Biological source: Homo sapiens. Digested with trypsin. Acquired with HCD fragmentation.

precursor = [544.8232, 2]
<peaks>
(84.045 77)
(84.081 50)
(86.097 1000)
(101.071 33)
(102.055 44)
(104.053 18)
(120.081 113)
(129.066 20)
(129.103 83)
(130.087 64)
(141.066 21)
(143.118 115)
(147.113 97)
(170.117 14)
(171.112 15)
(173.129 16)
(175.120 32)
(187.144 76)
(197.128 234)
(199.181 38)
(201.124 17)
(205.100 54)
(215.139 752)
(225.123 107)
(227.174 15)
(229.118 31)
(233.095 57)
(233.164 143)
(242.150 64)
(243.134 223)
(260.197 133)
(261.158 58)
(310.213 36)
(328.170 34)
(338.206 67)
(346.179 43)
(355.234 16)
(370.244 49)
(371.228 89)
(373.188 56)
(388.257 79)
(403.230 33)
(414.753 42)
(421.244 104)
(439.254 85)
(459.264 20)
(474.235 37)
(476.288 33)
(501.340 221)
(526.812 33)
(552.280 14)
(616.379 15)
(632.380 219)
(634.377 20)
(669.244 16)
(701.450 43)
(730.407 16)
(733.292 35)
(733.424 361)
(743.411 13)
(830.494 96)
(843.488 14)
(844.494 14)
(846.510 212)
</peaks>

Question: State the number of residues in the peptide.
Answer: A total of 9 residues.

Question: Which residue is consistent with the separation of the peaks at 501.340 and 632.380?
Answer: Gap 131.040: methionine (M), residue mass 131.040.

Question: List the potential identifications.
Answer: ELLTMLQLK (prob. 99%)

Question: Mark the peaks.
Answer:
  84.045 immonium E-H2O
  84.081 immonium K-NH3
  86.097 immonium L/I
  101.071 immonium Q
  102.055 a1
  104.053 immonium M
  129.103 y1-H2O
  130.087 y1-NH3
  147.113 y1
  199.181 int(LL-CO)
  205.100 int(TM-CO)
  215.139 a2
  225.123 b2-H2O
  227.174 int(LL)
  233.095 int(TM)
  242.150 int(LQ)
  243.134 b2
  260.197 y2
  328.170 int(LTM-H2O)
  338.206 b3-H2O
  346.179 int(LTM)
  355.234 int(LQL)
  370.244 y3-H2O
  371.228 y3-NH3
  373.188 int(MLQ)
  388.257 y3
  414.753 y7-H2O++
  439.254 b4-H2O
  459.264 int(LLTM)
  474.235 int(TMLQ)
  501.340 y4
  632.380 y5
  733.424 y6
  846.510 y7

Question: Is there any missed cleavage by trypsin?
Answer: The peptide contains none.